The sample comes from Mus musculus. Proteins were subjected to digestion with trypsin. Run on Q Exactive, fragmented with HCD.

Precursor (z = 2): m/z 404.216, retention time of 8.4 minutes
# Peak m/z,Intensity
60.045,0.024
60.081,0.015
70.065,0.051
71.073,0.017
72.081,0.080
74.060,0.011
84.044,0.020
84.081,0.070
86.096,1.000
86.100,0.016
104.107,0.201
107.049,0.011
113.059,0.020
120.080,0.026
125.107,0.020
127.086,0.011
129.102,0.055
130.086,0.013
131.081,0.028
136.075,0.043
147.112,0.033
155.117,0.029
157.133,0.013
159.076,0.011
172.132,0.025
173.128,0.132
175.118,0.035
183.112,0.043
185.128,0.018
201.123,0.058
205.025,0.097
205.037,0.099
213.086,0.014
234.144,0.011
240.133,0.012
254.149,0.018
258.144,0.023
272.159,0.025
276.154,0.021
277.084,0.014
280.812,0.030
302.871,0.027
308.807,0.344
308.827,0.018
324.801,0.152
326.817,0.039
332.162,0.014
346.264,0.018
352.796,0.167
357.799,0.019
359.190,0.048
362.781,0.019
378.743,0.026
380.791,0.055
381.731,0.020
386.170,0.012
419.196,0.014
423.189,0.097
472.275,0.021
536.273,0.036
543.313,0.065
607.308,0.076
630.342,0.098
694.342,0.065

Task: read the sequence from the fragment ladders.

The precursor has m/z 404.216 and charge 2+, which gives a neutral mass of 806.417 Da.

With water plus a proton (19.018) as the starting point, the y ladder from the C-terminus reads:
y1 147.112: +128.094 = K
y2 276.154: +129.042 = E
y3 423.189: +147.035 = M(+15.99)
y4 536.273: +113.084 = L/I
y5 607.308: +71.035 = A
y6 694.342: +87.034 = S
Delta mass, final y ion to intact peptide (MH+): 113.08 = L/I

b series | from N-terminus | start H+ (1.007):
b2 201.123: +200.116 = maybe L/I + S, or T + V; order not shown
b3 272.159: +71.036 = A

LSAIM[Oxidation]EK matches; calculated mass 806.421 Da. Telling L from I takes more than these masses.

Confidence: 0.99
Assignments:
y(1) 147.112
y(2) 276.154
y(3) 423.189
y(4) 536.273
y(5) 607.308
y(6) 694.342
b(2) 201.123
b(3) 272.159
y(1)-H2O 129.102
y(1)-NH3 130.086
y(2)-H2O 258.144
y(3)-CH4SO 359.190
y(4)-CH4SO 472.275
y(5)-CH4SO 543.313
y(6)-CH4SO 630.342
b(2)-H2O 183.112
b(3)-H2O 254.149
a(2) 173.128
internal SA-CO 131.081
internal AI-CO 157.133
internal SA 159.076
internal AI 185.128
internal M[Oxidation]E 277.084
internal AIM[Oxidation] 332.162
internal SAIM[Oxidation] 419.196
imm. S 60.045
imm. E-H2O 84.044
imm. K-NH3 84.081
imm. L/I 86.096